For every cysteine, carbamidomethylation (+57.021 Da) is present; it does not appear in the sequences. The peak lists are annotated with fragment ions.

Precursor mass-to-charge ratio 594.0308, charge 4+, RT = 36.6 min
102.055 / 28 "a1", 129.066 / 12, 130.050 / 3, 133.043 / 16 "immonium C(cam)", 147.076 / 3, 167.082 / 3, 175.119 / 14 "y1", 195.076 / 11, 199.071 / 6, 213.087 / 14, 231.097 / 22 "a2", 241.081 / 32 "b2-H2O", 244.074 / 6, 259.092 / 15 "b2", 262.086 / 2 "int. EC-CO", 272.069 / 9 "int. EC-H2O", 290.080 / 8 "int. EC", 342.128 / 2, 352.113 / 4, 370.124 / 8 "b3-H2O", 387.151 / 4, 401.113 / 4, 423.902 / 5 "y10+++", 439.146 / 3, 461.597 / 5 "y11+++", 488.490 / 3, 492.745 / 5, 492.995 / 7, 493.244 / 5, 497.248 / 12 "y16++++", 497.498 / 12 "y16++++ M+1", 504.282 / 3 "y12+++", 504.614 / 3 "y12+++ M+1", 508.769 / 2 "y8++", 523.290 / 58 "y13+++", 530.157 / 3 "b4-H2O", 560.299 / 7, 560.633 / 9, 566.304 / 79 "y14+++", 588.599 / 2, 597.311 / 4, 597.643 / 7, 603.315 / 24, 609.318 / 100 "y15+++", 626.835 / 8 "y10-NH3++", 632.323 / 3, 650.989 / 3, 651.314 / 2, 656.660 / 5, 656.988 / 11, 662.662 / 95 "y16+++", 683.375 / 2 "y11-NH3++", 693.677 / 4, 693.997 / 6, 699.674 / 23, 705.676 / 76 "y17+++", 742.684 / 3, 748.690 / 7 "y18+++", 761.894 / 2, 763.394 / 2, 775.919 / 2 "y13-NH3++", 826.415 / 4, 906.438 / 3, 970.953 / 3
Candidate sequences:
#1 EEECEEGQIPRPRPQHPER (near certain, 99%)
PTMs: only the fixed ones
Mass error: +0.6 ppm
Backbone bonds with an ion: 11 of 18
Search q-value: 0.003
Neutral mass: 2372.094 Da
Order not fixed by the main ion series: P10-R11, P12-E18

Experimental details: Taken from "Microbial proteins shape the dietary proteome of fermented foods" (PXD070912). Recorded for this sample: material: tempeh; extract: SDS lysate, S-Trap tryptic peptides. Digested with trypsin. How were the spectra acquired? On Orbitrap Exploris 480, using HCD.